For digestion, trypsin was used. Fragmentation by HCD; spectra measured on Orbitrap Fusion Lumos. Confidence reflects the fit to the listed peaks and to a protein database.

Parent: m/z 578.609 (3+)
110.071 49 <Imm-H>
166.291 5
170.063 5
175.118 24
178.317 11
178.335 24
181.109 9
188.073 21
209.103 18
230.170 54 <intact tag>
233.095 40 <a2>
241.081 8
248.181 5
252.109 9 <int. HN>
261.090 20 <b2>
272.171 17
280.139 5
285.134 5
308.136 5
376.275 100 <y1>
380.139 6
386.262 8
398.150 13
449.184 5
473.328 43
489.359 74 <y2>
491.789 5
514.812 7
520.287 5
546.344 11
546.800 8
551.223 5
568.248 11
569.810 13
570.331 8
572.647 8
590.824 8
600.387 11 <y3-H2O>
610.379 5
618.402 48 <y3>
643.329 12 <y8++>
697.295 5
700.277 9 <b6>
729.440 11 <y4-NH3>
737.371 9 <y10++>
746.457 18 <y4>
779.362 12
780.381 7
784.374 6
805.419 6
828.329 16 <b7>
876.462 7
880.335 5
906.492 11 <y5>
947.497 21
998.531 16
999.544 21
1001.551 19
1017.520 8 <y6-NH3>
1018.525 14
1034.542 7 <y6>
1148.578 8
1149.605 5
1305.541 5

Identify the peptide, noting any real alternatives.
METSHNQC(cam)QELK(tmt) (99%)